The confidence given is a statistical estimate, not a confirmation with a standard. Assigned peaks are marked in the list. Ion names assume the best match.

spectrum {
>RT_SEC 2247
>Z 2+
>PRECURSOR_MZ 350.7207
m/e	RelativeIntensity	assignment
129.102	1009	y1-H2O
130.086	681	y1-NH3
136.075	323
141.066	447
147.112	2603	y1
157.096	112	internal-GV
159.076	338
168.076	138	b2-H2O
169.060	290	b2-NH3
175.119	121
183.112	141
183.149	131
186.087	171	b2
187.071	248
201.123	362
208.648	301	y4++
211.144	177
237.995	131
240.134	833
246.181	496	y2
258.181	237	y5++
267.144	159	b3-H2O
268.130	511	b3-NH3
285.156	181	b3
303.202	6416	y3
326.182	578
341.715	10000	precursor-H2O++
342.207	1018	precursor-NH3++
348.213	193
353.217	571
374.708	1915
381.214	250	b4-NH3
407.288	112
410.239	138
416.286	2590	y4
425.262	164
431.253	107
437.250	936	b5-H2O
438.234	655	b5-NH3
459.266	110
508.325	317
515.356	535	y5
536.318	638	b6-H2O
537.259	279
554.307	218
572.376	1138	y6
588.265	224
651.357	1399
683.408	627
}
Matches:
1) QGVLGVK	99%
PTMs: none
Precursor mass error: -1.5 ppm
Share of listed intensity explained: 75%
Bonds covered: 6 of 6

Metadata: The sample was sourced from Schizosaccharomyces pombe. Recorded for this sample: strain: h- cwf28-TAP::KanMX4; genotype: Cwf28 C-terminally TAP-tagged; material: tandem affinity purification eluate from cells; treatment: bait: Cwf28-TAP; medium: YE + 5S, 32 °C; extract: tandem affinity purification, tryptic digest. Enzyme used for proteolysis: trypsin. Fragmentation: HCD; instrument: LTQ Orbitrap Elite.